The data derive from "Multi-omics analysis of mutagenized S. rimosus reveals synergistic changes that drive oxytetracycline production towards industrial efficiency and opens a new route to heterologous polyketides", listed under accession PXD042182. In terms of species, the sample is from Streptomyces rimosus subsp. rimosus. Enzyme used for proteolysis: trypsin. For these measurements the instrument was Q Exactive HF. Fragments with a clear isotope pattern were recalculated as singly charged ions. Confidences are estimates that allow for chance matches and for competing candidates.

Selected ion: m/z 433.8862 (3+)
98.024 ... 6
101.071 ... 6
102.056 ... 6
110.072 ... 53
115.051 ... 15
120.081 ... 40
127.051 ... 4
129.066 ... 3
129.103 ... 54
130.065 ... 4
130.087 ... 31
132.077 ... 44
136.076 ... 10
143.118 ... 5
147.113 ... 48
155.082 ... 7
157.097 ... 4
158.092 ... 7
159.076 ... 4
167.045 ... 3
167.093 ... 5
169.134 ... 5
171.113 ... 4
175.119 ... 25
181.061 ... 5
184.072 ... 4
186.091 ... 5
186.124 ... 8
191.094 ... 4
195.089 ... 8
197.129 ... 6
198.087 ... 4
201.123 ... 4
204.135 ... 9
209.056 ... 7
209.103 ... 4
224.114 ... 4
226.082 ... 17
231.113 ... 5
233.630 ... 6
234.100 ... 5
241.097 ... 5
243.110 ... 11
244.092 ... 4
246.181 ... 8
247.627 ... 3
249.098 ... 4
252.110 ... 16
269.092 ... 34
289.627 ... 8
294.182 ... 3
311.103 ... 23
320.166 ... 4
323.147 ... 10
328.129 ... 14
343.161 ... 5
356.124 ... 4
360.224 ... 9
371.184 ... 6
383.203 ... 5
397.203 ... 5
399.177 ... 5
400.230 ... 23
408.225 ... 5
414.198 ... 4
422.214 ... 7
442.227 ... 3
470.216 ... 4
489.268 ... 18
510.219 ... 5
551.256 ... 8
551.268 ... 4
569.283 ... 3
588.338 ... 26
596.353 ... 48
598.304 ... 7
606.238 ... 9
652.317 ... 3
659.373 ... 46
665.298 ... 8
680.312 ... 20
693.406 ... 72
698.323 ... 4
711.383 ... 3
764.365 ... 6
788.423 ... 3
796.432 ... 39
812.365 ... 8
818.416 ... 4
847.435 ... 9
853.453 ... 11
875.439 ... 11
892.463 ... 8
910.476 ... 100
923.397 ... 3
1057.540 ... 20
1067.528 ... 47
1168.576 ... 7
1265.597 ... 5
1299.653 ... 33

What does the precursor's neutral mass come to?
Computed: 1298.637 Da. Method: (m/z − 1.00728) × 3.

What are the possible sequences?
NQFGGHAVENVK
Probability correct: 99%
Other contenders: none

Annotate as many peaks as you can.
{"y1": 147.113, "y2": 246.181, "y3": 360.224, "y4": 489.268, "y5": 588.338, "y6": 659.373, "y7": 796.432, "y8": 853.453, "y9": 910.476, "y10": 1057.540, "b2": 243.110, "y1-H2O": 129.103, "y1-NH3": 130.087, "y9-H2O": 892.463, "y11-NH3": 1168.576, "b2-NH3": 226.082, "b9-NH3": 923.397, "parent": 1299.653, "int GGH": 252.110, "int GGHA": 323.147, "int VEN": 343.161, "int FGGH": 399.177, "int AVEN": 414.198, "imm Q": 101.071, "imm E": 102.056, "imm H": 110.072, "imm F": 120.081}

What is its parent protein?
6-phosphogluconate dehydrogenase, decarboxylating (gnd, A0ABY3Z2N1), residues 281 to 292.

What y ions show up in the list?
y1, y2, y3, y4, y5, y6, y7, y8, y9 and y10.